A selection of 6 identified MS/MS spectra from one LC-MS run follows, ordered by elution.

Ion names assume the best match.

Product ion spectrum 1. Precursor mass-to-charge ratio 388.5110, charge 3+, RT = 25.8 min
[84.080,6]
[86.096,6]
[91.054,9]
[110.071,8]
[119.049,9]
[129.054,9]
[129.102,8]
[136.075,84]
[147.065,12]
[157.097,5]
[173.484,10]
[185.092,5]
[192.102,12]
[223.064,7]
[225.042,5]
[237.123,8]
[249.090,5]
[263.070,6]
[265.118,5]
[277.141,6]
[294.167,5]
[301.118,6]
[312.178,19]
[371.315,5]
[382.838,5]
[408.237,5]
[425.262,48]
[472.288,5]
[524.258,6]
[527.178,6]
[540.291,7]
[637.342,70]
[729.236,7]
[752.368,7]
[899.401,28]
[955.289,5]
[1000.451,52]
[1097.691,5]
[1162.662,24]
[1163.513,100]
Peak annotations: 1163.513 prec+, 136.075 Imm-Y, 637.342 y5+, 1000.451 y8+, 425.262 y3+, 899.401 y7+, 237.123 a2+, 110.071 Imm-H, 752.368 y6+, 540.291 y4+, 527.178 b4+, 86.096 Imm-L/I, 263.070 internal M[+15.9949]D, 265.118 b2+, 249.090 internal TM[+15.9949], 382.838 prec-NH3+++, 294.167 internal HR, 408.237 y3-NH3+
Assignment: YTM[+15.9949]DPDHRL
Conf.: almost certain
Chemical formula: C49H74N14O17S
Intensity explained: 71%
Bond coverage: 6 of 8

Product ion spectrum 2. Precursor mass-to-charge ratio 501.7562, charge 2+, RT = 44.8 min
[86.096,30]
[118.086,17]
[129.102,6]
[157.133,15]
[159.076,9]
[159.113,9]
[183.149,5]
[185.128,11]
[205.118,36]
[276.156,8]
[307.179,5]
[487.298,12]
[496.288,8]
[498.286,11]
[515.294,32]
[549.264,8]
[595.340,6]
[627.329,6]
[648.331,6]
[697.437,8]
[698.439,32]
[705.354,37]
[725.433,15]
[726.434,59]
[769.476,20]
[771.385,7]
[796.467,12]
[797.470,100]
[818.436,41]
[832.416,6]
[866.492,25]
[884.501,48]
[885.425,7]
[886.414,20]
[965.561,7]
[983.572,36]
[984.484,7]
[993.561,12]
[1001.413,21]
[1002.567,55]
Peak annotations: 86.096 Imm-L/I, 118.086 y1+, 496.288 b4+, 885.425 b8+, 771.385 b7+, 627.329 b5+
Assignment: RLPEMGSNV
Conf.: highly likely
Chemical formula: C41H71N13O14S
Intensity explained: 9%
Bond coverage: 4 of 8
Probable co-eluting peptide: RTVGTPIASV/2 at m/z 500.79, with 205.118 y2+, 276.156 y3+, 515.294 b5+, 725.433 b7+, 796.467 b8+

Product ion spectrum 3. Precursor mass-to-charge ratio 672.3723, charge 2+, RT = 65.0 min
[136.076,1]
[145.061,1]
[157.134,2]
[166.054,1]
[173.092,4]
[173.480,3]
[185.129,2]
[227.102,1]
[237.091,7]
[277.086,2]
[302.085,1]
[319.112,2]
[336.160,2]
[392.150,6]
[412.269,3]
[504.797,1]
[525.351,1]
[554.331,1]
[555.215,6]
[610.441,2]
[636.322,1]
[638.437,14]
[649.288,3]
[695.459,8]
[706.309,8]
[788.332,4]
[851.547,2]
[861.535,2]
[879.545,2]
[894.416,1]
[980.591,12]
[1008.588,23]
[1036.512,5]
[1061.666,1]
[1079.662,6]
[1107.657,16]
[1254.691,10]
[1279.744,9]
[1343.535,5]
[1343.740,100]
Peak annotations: 1343.740 prec+, 1008.588 b10+, 1107.657 b11+, 638.437 b6+, 980.591 a10+, 1254.691 b12+, 695.459 b7+, 706.309 y7+, 237.091 y2+, 1079.662 a11+, 173.092 y2-CH4SO+, 649.288 y6+, 412.269 b4+, 157.134 a2+, 879.545 b9+, 610.441 a6+, 861.535 b9-H2O+, 185.129 b2+, 336.160 y3+, 851.547 a9+, 525.351 b5+, 504.797 b10++, 554.331 b11++
Assignment: ALARLLGPSEVM[+15.9949]A
Conf.: almost certain
Chemical formula: C58H102N16O18S
Intensity explained: 81%
Bond coverage: 9 of 12

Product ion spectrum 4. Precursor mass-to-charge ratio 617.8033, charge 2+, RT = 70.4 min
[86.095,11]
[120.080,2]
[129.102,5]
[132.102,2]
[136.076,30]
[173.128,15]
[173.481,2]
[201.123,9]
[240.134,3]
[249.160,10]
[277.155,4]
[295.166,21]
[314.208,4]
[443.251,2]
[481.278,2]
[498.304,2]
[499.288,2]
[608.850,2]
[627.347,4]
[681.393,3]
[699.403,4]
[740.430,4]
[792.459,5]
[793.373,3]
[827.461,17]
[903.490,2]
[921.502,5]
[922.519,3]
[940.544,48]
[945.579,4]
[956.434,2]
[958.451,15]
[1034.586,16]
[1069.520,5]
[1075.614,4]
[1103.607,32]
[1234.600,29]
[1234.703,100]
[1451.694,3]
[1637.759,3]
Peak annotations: 136.076 Imm-Y, 1234.600 prec+, 958.451 y8+, 86.095 Imm-L/I, 249.160 a2+, 1069.520 b9+, 277.155 b2+, 793.373 b7+, 956.434 b8+, 120.080 Imm-F
Assignment: YISDGKEYLF
Conf.: highly likely
Chemical formula: C59H83N11O18
Intensity explained: 25%
Bond coverage: 4 of 9
Probable co-eluting peptide: SLLEKQQIYL/2 at m/z 617.86, with 132.102 y1+, 201.123 b2+, 295.166 y2+, 314.208 b3+, 443.251 b4+, 699.403 b6+, 792.459 y6+, 827.461 b7+, 921.502 y7+, 940.544 b8+, 1034.586 y8+, 1103.607 b9+

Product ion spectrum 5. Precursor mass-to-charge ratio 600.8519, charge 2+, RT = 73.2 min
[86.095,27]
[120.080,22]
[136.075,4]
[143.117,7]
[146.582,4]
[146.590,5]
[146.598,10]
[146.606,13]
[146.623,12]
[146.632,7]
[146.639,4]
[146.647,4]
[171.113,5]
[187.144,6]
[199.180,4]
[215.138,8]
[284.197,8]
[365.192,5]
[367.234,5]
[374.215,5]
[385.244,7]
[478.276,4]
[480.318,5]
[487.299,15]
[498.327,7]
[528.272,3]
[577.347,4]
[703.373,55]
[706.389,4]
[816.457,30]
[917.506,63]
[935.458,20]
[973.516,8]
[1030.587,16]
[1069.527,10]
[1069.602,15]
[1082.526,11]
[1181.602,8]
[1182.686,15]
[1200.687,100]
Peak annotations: 1200.687 prec+, 917.506 y8+, 703.373 y6+, 816.457 y7+, 86.095 Imm-L/I, 1030.587 y9+, 1069.602 b10+, 487.299 y4+, 284.197 b3+, 215.138 internal IT, 143.117 a2+, 385.244 b4+, 498.327 b5+, 187.144 internal IT-CO, 480.318 b5-H2O+, 171.113 b2+, 367.234 b4-H2O+
Assignment: GLITLTDAQRL
Conf.: almost certain
Chemical formula: C52H93N15O17
Intensity explained: 67%
Bond coverage: 6 of 10

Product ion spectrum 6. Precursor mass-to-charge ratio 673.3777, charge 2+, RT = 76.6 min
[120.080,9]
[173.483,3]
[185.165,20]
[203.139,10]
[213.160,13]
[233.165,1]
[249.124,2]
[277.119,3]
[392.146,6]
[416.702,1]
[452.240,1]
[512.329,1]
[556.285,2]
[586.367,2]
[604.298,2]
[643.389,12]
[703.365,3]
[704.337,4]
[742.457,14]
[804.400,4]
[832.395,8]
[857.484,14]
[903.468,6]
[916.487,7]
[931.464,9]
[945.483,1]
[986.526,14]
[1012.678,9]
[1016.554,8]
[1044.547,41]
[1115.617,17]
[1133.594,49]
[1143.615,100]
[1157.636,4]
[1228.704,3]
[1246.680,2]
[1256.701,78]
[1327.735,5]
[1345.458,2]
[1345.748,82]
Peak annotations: 1143.615 b10+, 1345.748 prec+, 1256.701 b11+, 1133.594 y10+, 1044.547 b9+, 185.165 a2+, 1115.617 a10+, 986.526 y9+, 742.457 y7+, 857.484 y8+, 213.160 b2+, 643.389 y6+, 203.139 y2+, 120.080 Imm-F, 1016.554 a9+, 916.487 b8+, 392.146 internal FED, 1228.704 a11+, 277.119 internal FE, 703.365 b6+, 249.124 internal FE-CO, 604.298 b5+, 1246.680 y11+, 586.367 y5+
Assignment: VIFEDVGRQVLA
Conf.: almost certain
Chemical formula: C61H100N16O18
Intensity explained: 89%
Bond coverage: 11 of 11

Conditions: The sample was taken from Homo sapiens. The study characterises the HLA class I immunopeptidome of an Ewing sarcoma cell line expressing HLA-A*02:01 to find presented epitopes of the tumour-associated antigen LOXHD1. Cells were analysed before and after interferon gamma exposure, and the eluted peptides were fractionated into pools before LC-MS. Sample details: run type: fraction series; strain: SK-N-MC expressing HLA-A*02:01; material: cells; health: Ewing sarcoma; treatment: untreated; extract: HLA class I peptides (bb7.2 immunoprecipitation); fraction: 5. Was there a digestion step? No, the peptides were measured without protease treatment. Instrument of acquisition: Orbitrap Fusion.